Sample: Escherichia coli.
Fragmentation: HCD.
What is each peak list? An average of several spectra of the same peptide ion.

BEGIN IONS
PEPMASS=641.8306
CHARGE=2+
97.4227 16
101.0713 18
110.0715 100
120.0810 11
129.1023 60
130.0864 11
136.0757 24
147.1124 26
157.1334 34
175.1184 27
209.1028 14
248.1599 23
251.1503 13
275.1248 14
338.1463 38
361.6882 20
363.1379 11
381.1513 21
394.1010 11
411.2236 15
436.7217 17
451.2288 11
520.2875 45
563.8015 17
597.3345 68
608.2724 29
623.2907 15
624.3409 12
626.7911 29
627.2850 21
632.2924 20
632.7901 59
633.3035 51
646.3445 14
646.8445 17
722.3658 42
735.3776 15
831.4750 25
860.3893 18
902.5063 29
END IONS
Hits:
1) NEHAAVLHYTK, 99%
Formula: C57H87N17O17
Intensity explained: 43%
Bond coverage: 7 of 10
Source protein: Xaa-Pro dipeptidase (pepQ, P21165)
Residues the ladder does not order: N1-E2, A5-L7
Peaks accounted for: 110.0715 (imm. H); 129.1023 (y1-H2O); 130.0864 (y1-NH3); 136.0757 (imm. Y); 147.1124 (y1); 248.1599 (y2); 338.1463 (internal-EHA); 363.1379 (b3-H2O); 381.1513 (b3); 411.2236 (y3); 436.7217 (b8^2); 520.2875 (y9^2); 735.3776 (b7); 831.4750 (y7); 902.5063 (y8)